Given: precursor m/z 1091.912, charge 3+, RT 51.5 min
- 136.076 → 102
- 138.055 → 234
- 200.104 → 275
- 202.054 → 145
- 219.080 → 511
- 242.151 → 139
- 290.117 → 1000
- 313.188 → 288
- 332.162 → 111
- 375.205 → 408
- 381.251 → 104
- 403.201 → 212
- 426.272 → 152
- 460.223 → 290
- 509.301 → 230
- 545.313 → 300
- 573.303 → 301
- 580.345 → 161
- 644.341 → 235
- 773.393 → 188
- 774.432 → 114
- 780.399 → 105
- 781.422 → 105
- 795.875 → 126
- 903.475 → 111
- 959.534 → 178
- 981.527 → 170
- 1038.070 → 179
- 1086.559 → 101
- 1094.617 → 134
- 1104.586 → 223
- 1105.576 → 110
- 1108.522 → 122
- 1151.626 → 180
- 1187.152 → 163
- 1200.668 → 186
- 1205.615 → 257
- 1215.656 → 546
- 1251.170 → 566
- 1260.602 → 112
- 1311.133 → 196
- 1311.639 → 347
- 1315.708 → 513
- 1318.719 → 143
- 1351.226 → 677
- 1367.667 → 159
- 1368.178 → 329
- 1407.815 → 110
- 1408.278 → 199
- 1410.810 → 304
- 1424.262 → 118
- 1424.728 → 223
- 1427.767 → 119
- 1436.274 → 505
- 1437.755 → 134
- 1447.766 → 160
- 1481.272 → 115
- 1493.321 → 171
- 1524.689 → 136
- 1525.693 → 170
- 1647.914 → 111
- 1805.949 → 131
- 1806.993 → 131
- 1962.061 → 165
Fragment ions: 200.104 is internal-AGA | 219.080 is b2 | 242.151 is internal-AIG | 290.117 is b3 | 332.162 is internal-M(ox)AI | 375.205 is a4 | 403.201 is b4 | 460.223 is b5 | 545.313 is a6 | 573.303 is b6 | 580.345 is b7-CH4SO | 644.341 is b7 | 773.393 is b8 | 774.432 is y7 | 903.475 is y18^2 | 981.527 is y20^2 | 1038.070 is y21^2 | 1086.559 is y11-H2O | 1094.617 is y22^2 | 1104.586 is y11 | 1151.626 is y23^2 | 1187.152 is y24^2 | 1205.615 is y12 | 1215.656 is y25^2 | 1251.170 is y26^2 | 1315.708 is y27^2 | 1318.719 is y13 | 1351.226 is y28^2 | 1427.767 is y30-NH3^2 | 1436.274 is y30^2 | 1447.766 is y14 | 1805.949 is y18 | 1962.061 is y20
First choice: AM(ox)AIGLAEAGANIIGVSASLELTGSSVAKEVEAK - near certain
Bond coverage: 19 of 33; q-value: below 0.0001; Species: Cellulophaga lytica; Measured neutral mass: 3272.714 Da; Order taken from the database: A1-M2, G15-V16, S17-L20, G24-V27, A28-K34

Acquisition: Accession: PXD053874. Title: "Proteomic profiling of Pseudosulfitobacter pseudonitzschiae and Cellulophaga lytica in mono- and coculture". Species listed for the study: Cellulophaga lytica and Pseudosulfitobacter pseudonitzschiae. Protease for the digest: trypsin. Mass spectrometer: Orbitrap Exploris 480. Fragmentation method: HCD.